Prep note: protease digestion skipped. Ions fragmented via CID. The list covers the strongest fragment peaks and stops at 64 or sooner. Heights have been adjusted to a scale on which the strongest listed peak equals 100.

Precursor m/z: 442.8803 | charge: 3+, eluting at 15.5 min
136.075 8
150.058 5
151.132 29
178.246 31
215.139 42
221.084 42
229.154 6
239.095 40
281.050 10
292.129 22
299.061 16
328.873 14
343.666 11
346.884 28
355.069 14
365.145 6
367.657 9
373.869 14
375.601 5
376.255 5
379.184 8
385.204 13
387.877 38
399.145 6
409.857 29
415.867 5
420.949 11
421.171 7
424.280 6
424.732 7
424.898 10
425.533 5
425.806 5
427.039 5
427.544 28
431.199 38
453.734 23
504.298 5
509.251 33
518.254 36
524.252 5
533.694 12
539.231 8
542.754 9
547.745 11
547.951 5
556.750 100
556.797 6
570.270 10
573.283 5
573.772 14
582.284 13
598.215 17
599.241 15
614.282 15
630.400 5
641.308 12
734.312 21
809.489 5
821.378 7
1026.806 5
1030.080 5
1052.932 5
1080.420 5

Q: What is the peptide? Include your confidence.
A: YQEHKASMHPV
Chance of being right: 99%

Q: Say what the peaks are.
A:
| m/z | ion |
|---|---|
| 136.075 | Y immonium |
| 215.139 | y(2) |
| 292.129 | b(2) |
| 343.666 | b(5)++ |
| 379.184 | b(6)++ |
| 385.204 | y(7)++ |
| 421.171 | b(3) |
| 453.734 | y(8)++ |
| 509.251 | y(9)-H2O++ |
| 518.254 | y(9)++ |
| 547.745 | b(9)-H2O++ |
| 556.750 | b(9)++ |
| 570.270 | y(5) |
| 573.283 | y(10)-H2O++ |
| 573.772 | y(10)-NH3++ |
| 582.284 | y(10)++ |
| 641.308 | y(6) |

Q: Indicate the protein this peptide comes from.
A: Leukotriene A-4 hydrolase (LTA4H, P09960), residues 589 to 599.

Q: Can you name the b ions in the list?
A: b2, b3, b5, b6 and b9.